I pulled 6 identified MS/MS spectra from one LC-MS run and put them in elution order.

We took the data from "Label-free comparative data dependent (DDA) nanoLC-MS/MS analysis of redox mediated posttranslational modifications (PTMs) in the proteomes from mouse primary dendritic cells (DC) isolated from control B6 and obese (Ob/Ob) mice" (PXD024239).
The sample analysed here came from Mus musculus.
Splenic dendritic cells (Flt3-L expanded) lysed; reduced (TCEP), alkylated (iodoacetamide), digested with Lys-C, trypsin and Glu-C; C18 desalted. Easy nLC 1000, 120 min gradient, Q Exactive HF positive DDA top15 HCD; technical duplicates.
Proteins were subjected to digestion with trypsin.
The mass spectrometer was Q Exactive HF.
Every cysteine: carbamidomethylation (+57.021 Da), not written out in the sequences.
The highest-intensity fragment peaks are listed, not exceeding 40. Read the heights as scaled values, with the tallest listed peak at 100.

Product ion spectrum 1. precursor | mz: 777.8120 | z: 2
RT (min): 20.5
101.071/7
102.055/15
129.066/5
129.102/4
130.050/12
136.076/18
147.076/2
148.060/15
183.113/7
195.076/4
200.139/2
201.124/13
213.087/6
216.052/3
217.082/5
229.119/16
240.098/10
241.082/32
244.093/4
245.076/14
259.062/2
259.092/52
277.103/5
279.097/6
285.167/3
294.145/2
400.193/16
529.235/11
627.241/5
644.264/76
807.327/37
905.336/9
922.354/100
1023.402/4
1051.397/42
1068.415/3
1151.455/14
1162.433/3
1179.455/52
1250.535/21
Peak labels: 148.060 is y1, 277.103 is y2, 285.167 is b2, 400.193 is b3, 529.235 is b4, 644.264 is b5, 807.327 is b6, 922.354 is b7, 1051.397 is b8, 1179.455 is b9, 130.050 is y1-H2O, 259.092 is y2-H2O, 627.241 is b5-NH3, 1162.433 is b9-NH3, 1023.402 is a8, 1151.455 is a9, 201.124 is internal VE-CO, 217.082 is internal DE-CO, 229.119 is internal VE, 244.093 is internal QD, 245.076 is internal DE, 279.097 is internal DY, 101.071 is imm(Q), 102.055 is imm(E), 136.076 is imm(Y)
Interpretation: RQDEDYDEQVEE
Certainty: 0.99
Next best: none found
Molecular formula: C62H91N17O30; Monoisotopic mass: 1553.6118 Da; Protein match: Importin-5 (Ipo5, Q8BKC5); Neutral mass: 1553.609 Da

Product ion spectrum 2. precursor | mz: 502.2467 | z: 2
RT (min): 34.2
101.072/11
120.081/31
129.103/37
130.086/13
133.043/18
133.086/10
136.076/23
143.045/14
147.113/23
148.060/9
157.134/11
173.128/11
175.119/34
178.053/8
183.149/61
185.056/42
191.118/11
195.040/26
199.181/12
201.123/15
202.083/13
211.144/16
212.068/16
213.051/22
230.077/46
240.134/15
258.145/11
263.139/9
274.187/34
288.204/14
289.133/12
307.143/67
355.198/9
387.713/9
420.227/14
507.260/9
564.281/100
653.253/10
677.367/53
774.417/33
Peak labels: 147.113 is y1, 307.143 is y2, 420.227 is y3, 507.260 is y4, 564.281 is y5, 677.367 is y6, 774.417 is y7, 387.713 is y7++, 230.077 is b2, 129.103 is y1-H2O, 130.086 is y1-NH3, 289.133 is y2-H2O, 212.068 is b2-H2O, 213.051 is b2-NH3, 202.083 is a2, 173.128 is internal SL-CO, 183.149 is internal PL-CO, 201.123 is internal SL, 211.144 is internal PL, 240.134 is internal LGS-H2O, 258.145 is internal LGS, 355.198 is internal PLGS, 133.043 is imm(C(cam))
Interpretation: DNPLGSLCK
Certainty: 0.99
Next best: none found
Molecular formula: C41H70N12O15S; Monoisotopic mass: 1002.4804 Da; Protein match: 1-phosphatidylinositol 4,5-bisphosphate phosphodiesterase gamma-2 (Plcg2, Q8CIH5); Neutral mass: 1002.479 Da

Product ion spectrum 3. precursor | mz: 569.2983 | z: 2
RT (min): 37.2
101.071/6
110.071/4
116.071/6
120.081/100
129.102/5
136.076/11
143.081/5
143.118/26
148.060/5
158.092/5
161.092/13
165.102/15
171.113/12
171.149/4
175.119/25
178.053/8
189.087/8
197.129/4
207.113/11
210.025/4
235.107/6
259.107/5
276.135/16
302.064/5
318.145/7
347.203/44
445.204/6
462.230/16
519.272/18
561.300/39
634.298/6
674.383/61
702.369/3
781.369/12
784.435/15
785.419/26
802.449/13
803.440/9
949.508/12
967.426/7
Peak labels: 175.119 is y1, 347.203 is y3, 462.230 is y4, 561.300 is y5, 674.383 is y6, 802.449 is y7, 949.508 is y8, 189.087 is b2, 158.092 is y1-NH3, 445.204 is y4-NH3, 784.435 is y7-H2O, 785.419 is y7-NH3, 318.145 is b3-H2O, 161.092 is a2, 207.113 is internal SF-CO, 235.107 is internal SF, 276.135 is internal FQ, 101.071 is imm(Q), 120.081 is imm(F)
Interpretation: TSFQLVDTAR
Certainty: 0.99
Next best: none found
Molecular formula: C49H80N14O17; Monoisotopic mass: 1136.5826 Da; Protein match: Eukaryotic translation initiation factor 3 subunit D (Eif3d, O70194); Neutral mass: 1136.582 Da

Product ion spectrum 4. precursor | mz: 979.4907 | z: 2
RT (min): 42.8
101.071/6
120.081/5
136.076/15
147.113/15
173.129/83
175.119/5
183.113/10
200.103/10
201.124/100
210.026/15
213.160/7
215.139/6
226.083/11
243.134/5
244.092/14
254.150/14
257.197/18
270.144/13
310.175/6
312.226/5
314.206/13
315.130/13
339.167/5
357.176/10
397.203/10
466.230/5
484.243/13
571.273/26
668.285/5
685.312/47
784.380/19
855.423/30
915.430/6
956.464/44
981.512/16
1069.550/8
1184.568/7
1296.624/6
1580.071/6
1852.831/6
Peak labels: 147.113 is y1, 310.175 is y2, 397.203 is y3, 484.243 is y4, 571.273 is y5, 685.312 is y6, 784.380 is y7, 855.423 is y8, 956.464 is y9, 1069.550 is y10, 1184.568 is y11, 201.124 is b2, 314.206 is b3, 466.230 is y4-H2O, 668.285 is y6-NH3, 183.113 is b2-H2O, 173.129 is a2, 200.103 is internal AQ, 213.160 is internal VL, 215.139 is internal IT, 244.092 is internal QD, 315.130 is internal AQD, 357.176 is internal QDI, 101.071 is imm(Q), 136.076 is imm(Y)
Interpretation: TVLSSSAQDITAVNSSSYK
Certainty: 0.99
Next best: none found
Molecular formula: C82H136N22O33; Monoisotopic mass: 1956.9640 Da; Protein match: Nuclear pore complex protein Nup153 (Nup153, E9Q3G8); Neutral mass: 1956.967 Da

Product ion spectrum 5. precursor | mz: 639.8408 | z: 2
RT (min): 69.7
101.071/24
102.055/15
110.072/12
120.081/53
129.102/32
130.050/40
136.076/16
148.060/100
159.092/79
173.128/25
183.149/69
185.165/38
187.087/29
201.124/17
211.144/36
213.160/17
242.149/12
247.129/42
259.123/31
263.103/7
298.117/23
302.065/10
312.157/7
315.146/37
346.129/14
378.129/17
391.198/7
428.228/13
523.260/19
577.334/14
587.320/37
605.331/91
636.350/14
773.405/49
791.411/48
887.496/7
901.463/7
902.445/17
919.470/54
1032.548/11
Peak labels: 148.060 is y1, 247.129 is y2, 391.198 is b3, 605.331 is b5, 791.411 is b6, 919.470 is b7, 1032.548 is b8, 130.050 is y1-H2O, 587.320 is b5-H2O, 773.405 is b6-H2O, 901.463 is b7-H2O, 902.445 is b7-NH3, 577.334 is a5, 185.165 is internal LV-CO, 213.160 is internal LV, 242.149 is internal QL, 263.103 is internal FD, 315.146 is internal WQ, 428.228 is internal LWQ, 101.071 is imm(Q), 102.055 is imm(E), 120.081 is imm(F), 159.092 is imm(W)
Interpretation: KFDTLWQLVE
Certainty: 0.99
Next best: none found
Molecular formula: C61H91N13O17; Monoisotopic mass: 1277.6656 Da; Neutral mass: 1277.667 Da

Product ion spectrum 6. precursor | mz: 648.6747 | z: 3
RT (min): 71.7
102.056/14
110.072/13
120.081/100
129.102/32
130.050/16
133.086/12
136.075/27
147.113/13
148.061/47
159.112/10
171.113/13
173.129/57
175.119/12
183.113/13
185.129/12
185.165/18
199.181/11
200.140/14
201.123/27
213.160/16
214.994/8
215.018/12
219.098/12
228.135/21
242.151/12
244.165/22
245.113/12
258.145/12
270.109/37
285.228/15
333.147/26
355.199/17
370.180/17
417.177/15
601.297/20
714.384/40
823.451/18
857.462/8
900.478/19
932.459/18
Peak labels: 147.113 is y1, 244.165 is y2, 601.297 is y5, 714.384 is y6, 900.478 is y8, 201.123 is b2, 129.102 is y1-H2O, 355.199 is y3-NH3, 183.113 is b2-H2O, 173.129 is a2, 270.109 is internal PGD, 417.177 is internal PGDF, 120.081 is imm(F)
Interpretation: SLSQPGDFVLSVLNDQPK
Certainty: 0.90
Next best: none found
Molecular formula: C86H138N22O29; Monoisotopic mass: 1943.0000 Da; Protein match: Tyrosine-protein phosphatase non-receptor type 6 (Ptpn6, P29351); Neutral mass: 1943.002 Da